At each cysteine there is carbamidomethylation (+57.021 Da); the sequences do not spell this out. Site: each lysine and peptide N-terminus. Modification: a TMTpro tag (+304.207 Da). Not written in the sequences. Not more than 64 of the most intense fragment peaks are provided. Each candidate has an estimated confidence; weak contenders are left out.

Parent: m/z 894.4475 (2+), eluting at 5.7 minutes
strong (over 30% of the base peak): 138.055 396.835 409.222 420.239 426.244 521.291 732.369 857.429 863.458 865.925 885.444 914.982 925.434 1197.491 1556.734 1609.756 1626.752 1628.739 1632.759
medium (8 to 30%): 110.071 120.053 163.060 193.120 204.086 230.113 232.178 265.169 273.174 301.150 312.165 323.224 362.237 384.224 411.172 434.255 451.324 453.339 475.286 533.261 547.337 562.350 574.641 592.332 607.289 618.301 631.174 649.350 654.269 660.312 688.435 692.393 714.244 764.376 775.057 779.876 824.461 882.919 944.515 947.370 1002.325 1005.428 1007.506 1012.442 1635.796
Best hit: GLSWDSGPEEPGPR
Estimated confidence: 0.90
Modified residues: only the fixed ones | Molecular formula: C72[13C]7H119N19[15N]2O26 | Calculated monoisotopic mass: 1786.8811 Da | Precursor mass error: -0.3 ppm | Intensity explained: 23% | Backbone bonds with an ion: 5 of 13
Interpreted peaks:
y4+ 426.244
y9+ 925.434
b1+ 362.237
b3+ 562.350
b5+ 863.458
b7+ 1007.506
y3-NH3+ 312.165
y4-NH3+ 409.222
prec-H2O++ 885.444

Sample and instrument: The origin of the sample is Homo sapiens. Sample conditions: run type: fraction series; material: spinal cord tissue; extract: high-pH reversed-phase peptide fraction; fraction: 57. Proteolysis was carried out with trypsin. Acquired on Orbitrap Astral with HCD.